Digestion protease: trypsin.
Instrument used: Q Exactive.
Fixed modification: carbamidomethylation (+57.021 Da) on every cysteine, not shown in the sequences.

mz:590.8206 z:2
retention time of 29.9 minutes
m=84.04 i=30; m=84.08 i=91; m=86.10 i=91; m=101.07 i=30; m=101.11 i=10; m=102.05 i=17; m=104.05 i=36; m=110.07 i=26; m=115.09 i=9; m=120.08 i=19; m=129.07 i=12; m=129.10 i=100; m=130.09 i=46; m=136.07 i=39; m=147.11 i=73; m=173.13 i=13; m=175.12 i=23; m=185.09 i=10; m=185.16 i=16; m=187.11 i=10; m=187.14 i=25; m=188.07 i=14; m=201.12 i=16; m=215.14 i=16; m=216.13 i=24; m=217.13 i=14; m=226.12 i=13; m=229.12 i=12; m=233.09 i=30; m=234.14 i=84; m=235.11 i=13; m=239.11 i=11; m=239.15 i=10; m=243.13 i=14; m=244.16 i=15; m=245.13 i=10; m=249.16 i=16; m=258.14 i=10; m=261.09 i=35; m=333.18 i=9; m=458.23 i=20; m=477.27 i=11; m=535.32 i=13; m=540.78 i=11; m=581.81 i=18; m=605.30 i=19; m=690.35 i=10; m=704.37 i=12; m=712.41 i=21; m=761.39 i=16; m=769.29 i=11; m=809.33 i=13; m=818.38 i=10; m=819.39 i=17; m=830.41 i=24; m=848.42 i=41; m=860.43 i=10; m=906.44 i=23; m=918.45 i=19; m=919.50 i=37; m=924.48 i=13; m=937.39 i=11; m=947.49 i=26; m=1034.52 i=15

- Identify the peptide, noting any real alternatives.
  VRSDFVGSVSK
Estimated confidence: 0.99

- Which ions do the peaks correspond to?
  84.08 immonium K-NH3 | 101.11 immonium K | 120.08 immonium F | 129.10 y1-H2O | 130.09 y1-NH3 | 147.11 y1 | 216.13 y2-H2O | 234.14 y2 | 239.15 b2-NH3 | 458.23 b4 | 477.27 y5 | 581.81 precursor-H2O++ | 605.30 b5 | 704.37 b6 | 761.39 b7 | 830.41 b8-H2O | 848.42 b8 | 919.50 a9 | 947.49 b9 | 1034.52 b10

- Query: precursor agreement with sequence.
  The mass error is +1.6 ppm, as the calculated m/z is 590.8197.

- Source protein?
  Caspase a (LOC115594230, A0A671UXN2), residues 9 to 19; the same sequence is also encoded elsewhere (other genes: 1).

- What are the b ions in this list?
  b4, b5, b6, b7, b8, b9 and b10.